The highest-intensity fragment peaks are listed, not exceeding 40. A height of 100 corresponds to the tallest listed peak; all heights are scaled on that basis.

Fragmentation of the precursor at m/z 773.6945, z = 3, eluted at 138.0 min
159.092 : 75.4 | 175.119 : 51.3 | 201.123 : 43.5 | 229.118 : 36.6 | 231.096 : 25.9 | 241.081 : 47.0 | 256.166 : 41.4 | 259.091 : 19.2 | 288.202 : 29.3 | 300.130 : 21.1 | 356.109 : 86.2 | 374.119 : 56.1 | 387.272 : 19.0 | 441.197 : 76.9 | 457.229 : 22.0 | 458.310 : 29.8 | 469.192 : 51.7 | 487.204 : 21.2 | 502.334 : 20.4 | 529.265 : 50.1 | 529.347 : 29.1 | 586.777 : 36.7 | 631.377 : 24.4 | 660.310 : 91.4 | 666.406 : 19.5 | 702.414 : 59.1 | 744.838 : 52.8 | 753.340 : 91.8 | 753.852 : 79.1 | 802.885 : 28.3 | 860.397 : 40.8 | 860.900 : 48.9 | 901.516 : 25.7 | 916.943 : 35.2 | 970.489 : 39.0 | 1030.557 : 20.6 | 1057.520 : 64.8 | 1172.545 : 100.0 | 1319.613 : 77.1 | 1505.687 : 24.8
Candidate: EEDILDVWFDSGC[Carbamidomethyl]SHAAVIR
Confidence: 99%
Mods: carbamidomethylation on C13
Calculated mass: 2318.0637 Da
Precursor error: -0.9 ppm
Cleavages seen: 16 of 19
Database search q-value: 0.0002
Taxon: Aquifex aeolicus
Stretches of unproven order: G12-S14
Annotation: 175.119 y1+, 288.202 y2+, 387.272 y3+, 458.310 y4+, 529.347 y5+, 666.406 y6+, 970.489 y9+, 1057.520 y10+, 529.265 y10++, 1172.545 y11+, 586.777 y11++, 1319.613 y12+, 660.310 y12++, 1505.687 y13+, 802.885 y14++, 860.397 y15++, 916.943 y16++, 259.091 b2+, 374.119 b3+, 487.204 b4+, 744.838 y13-NH3++, 241.081 b2-H2O+, 356.109 b3-H2O+, 469.192 b4-H2O+, 231.096 a2+, 201.123 internal DI-CO, 229.118 internal DI, 457.229 internal DILD, 159.092 imm W, 860.900 y15++ iso1

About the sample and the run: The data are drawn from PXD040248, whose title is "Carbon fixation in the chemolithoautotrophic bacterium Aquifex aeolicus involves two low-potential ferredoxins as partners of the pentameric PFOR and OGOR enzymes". Sample source (organism): Aquifex aeolicus. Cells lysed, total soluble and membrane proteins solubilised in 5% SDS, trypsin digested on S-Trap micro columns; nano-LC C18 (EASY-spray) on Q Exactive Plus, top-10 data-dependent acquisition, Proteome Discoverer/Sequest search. Conditions of this sample: strain: VF5; material: cells; medium: SME mineral medium with thiosulfate under H2/CO2; time: late exponential phase; extract: total protein extract (5% SDS), S-Trap digestion. The peptides result from digestion with trypsin. Acquired with HCD fragmentation.